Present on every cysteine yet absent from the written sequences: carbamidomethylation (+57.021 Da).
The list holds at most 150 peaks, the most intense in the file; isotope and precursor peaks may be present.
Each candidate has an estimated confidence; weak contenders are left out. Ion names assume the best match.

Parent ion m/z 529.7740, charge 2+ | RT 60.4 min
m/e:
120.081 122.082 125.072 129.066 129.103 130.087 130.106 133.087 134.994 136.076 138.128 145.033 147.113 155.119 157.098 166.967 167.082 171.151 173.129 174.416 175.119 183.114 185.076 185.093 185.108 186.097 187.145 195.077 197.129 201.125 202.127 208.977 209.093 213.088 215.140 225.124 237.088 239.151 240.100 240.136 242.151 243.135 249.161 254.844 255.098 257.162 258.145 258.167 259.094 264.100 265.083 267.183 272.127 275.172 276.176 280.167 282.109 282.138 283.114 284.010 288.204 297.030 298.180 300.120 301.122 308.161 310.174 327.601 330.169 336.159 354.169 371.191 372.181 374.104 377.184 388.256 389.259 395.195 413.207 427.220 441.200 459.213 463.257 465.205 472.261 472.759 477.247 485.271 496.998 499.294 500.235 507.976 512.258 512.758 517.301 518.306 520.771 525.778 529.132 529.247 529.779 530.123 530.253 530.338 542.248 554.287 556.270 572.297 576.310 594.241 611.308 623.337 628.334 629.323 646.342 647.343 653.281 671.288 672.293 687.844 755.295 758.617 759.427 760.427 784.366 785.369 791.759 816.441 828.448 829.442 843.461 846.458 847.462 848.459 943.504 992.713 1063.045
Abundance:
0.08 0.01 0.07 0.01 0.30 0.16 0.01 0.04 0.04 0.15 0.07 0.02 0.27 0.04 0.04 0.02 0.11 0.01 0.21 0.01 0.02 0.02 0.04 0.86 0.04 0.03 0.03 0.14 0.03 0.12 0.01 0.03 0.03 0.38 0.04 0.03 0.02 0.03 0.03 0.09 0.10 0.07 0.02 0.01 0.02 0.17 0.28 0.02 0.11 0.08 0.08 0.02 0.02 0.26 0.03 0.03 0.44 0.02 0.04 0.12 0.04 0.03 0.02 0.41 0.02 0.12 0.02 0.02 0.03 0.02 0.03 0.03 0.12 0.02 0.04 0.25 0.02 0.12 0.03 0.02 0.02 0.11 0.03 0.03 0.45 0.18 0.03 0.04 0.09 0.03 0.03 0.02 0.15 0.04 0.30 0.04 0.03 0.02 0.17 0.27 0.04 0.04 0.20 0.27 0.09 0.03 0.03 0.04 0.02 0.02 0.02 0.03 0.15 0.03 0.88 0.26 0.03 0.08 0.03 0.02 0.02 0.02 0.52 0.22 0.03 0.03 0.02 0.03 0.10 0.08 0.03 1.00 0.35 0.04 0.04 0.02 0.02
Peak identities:
ion	m/z
y1 +K	147.113
y2 +Q	275.172
y3 +I	388.256
y4 +E	517.301
y5 +E	646.342
y6 +L	759.427
y7 +S	846.458
y8 +P	943.504
y8(2+)	472.261
b2 +DP	213.088
b3 +S	300.120
b4 +L	413.207
b5 +E	542.248
b6 +E	671.288
y1-H2O	129.103
y1-NH3	130.087
y2-H2O	257.162
y2-NH3	258.145
y4-H2O	499.294
y5-H2O	628.334
y7-H2O	828.448
y8-H2O(2+)	463.257
b2-H2O	195.077
b3-H2O	282.109
b4-H2O	395.195
b6-H2O	653.281
a2	185.093
a3	272.127
prec-H2O(2+)	520.771
int(SL-CO)	173.129
int(SL-H2O)	183.114
int(SL)	201.125
int(LE-CO)	215.140
int(LE-H2O)	225.124
int(IQ)	242.151
int(LE)	243.135
int(EE)	259.094
int(PSL-H2O)	280.167
int(PSL)	298.180
int(SLE)	330.169
int(LEE-H2O)	354.169
int(EIQ)	371.191
int(LEE)	372.181
int(PSLE)	427.220
int(SLEE)	459.213
int(EEIQ)	500.235
y1-H2O iso1	130.106
a2 iso1	186.097
int(SL) iso1	202.127
y2-H2O iso1	258.167
y2 iso1	276.176
b3-H2O iso1	283.114
b3 iso1	301.122
y3 iso1	389.259
y8(2+) iso1	472.759
y4 iso1	518.306
y5 iso1	647.343
b6 iso1	672.293
y6 iso1	760.427
y7 iso1	847.462
y7 iso2	848.459
Possible identities: {"DPSLEEIQK": "secure"}
Mods: none
Formula: C45H75N11O18
Calculated mass: 1057.5292 Da
Taxon: Homo sapiens
Observed mass: 1057.533 Da

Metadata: Species: Homo sapiens. The protease used was trypsin. The technique used to fragment the peptides was HCD.